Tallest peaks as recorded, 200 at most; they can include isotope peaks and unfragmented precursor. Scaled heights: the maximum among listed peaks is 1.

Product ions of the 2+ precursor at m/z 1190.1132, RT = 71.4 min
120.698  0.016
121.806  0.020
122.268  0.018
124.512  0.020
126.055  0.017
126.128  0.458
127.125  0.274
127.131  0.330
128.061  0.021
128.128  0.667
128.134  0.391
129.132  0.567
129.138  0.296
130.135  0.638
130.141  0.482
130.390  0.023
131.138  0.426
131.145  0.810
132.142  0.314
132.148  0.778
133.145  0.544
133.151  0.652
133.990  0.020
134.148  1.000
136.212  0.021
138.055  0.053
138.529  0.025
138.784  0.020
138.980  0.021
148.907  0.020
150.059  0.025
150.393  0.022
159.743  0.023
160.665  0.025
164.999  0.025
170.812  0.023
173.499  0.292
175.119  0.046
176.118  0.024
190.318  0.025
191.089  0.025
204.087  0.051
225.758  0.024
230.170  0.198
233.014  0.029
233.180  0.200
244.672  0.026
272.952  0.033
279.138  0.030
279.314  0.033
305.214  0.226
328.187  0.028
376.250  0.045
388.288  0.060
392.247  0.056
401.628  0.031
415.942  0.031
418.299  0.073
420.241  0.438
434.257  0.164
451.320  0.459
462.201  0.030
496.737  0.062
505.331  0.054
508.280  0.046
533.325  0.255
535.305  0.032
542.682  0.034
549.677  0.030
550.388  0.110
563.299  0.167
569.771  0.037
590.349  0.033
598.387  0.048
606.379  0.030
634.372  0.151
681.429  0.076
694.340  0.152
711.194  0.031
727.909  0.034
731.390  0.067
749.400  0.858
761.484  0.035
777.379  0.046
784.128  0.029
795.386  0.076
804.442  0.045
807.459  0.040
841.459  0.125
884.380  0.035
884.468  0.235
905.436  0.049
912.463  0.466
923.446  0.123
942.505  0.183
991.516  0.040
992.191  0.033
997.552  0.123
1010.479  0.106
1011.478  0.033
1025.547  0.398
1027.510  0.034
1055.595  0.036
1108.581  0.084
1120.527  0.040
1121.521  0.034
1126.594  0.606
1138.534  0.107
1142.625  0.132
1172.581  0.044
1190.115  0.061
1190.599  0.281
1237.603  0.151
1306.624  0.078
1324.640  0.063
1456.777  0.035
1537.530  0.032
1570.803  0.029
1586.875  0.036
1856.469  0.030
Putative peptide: [+304.2071]-EEMTQSQVSITC[+57.0215]MVK[+304.2071] (99%)
Modified residues: a TMTpro tag on the N-terminus, carbamidomethylation on C12 and a TMTpro tag on K15 | Error: -0.9 ppm | Cleavages seen: 14 of 14 | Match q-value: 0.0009
What each peak is:
  451.320 y1
  550.388 y2
  681.429 y3
  841.459 y4
  942.505 y5
  1055.595 y6
  1142.625 y7
  1456.777 y10
  434.257 b1
  563.299 b2
  694.340 b3
  795.386 b4
  923.446 b5
  1010.479 b6
  1138.534 b7
  1237.603 b8
  1324.640 b9
  777.379 b4-H2O
  905.436 b5-H2O
  1120.527 b7-H2O
  1306.624 b9-H2O
  535.305 a2
  1190.115 p++
  462.201 int. SITC[+57.0215]
  305.214 cleaved tag
  126.128 reporter ion
  127.125 reporter ion
  127.131 reporter ion
  128.128 reporter ion
  128.134 reporter ion
  129.132 reporter ion
  129.138 reporter ion
  130.135 reporter ion
  130.141 reporter ion
  131.138 reporter ion
  131.145 reporter ion
  132.142 reporter ion
  132.148 reporter ion
  133.145 reporter ion
  133.151 reporter ion
  134.148 reporter ion
  1011.478 b6 isotope
  1121.521 b7-H2O isotope

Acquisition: Source organism: Rattus norvegicus. Sample details: material: whole brain. Protein cleavage by trypsin. The peptide ions were fragmented by HCD; the mass spectrometer was Orbitrap Fusion.